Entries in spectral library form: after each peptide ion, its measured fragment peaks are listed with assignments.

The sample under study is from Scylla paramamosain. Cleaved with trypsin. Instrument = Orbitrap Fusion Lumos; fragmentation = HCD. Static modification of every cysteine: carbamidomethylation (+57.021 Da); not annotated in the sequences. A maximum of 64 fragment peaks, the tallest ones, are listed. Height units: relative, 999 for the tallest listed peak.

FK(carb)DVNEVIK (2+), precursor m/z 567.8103
-----
102.055=28 <imm E>
110.071=168
120.081=999 <imm F>
127.087=262
128.070=22
129.102=288 <y1-H2O>
130.086=80 <y1-NH3>
136.076=141
147.113=159 <y1>
158.092=23
165.054=22
165.102=47
173.128=22
175.119=120
178.302=123
185.165=30
187.107=46 <int DV-CO>
201.123=22
214.118=28 <int VN>
215.103=42 <int DV>
216.097=22 <int NE-CO>
224.103=22
225.098=21
226.082=23 <int NE-H2O>
226.118=31
229.133=24
244.093=221 <int NE>
251.150=23
260.197=134 <y2>
270.108=34
274.155=126
276.171=30
279.134=24
302.150=72 <b2-NH3>
319.176=43 <b2>
325.150=25 <int VNE-H2O>
326.135=26
329.145=117 <int DVN>
343.161=209 <int VNE>
359.265=84 <y3>
371.156=31
397.208=23
417.177=82 <b3-NH3>
430.193=47
434.203=33 <b3>
441.160=40
442.228=36 <int VNEV>
458.188=370 <int DVNE>
488.308=41 <y4>
512.234=32
529.260=40
540.229=23
557.256=98
602.350=125 <y5>
612.261=51
685.352=26
701.417=127 <y6>
711.330=24
733.351=29
759.331=27 <b6-NH3>
816.445=377 <y7>
910.475=25
944.538=41
970.519=111 <y8-NH3>
-----
How sure: highly likely, 85%

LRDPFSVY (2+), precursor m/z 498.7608
-----
110.071=132
119.049=32
120.081=274 <imm F>
123.044=51
127.086=30
129.102=34
136.076=639 <imm Y>
147.044=59
159.092=41
159.113=128 <int SV-CO>
165.054=604
175.119=65
178.305=84
182.081=657 <y1>
185.092=28 <int DP-CO>
187.108=35 <int SV>
213.087=35 <int DP>
214.101=61
217.133=63 <int PF-CO>
235.108=24 <int FS>
245.128=39 <int PF>
253.166=207 <b2-NH3>
255.108=27
270.192=117 <b2>
281.150=53 <y2>
288.203=51
300.130=32
301.176=94
313.234=89
314.149=40 <int PFS-H2O>
328.200=30
332.160=56 <int PFS>
360.155=34 <int DPF>
367.208=23 <b3-H2O>
368.192=109 <b3-NH3>
385.219=580 <b3>
397.183=30
429.176=29
437.214=22
454.240=40
465.245=46 <b4-NH3>
482.272=114 <b4>
551.292=36
553.309=44
585.276=33
601.344=302 <a5>
612.314=27
629.339=222 <b5>
631.283=28
653.339=31
658.366=30
670.366=72
671.348=25
672.381=59
681.334=42
686.360=133
688.376=502 <a6>
698.361=999 <b6-H2O>
699.342=32 <b6-NH3>
716.371=575 <b6>
757.435=60
769.434=79
787.444=757 <a7>
815.440=91 <b7>
-----
How sure: almost certain, 99%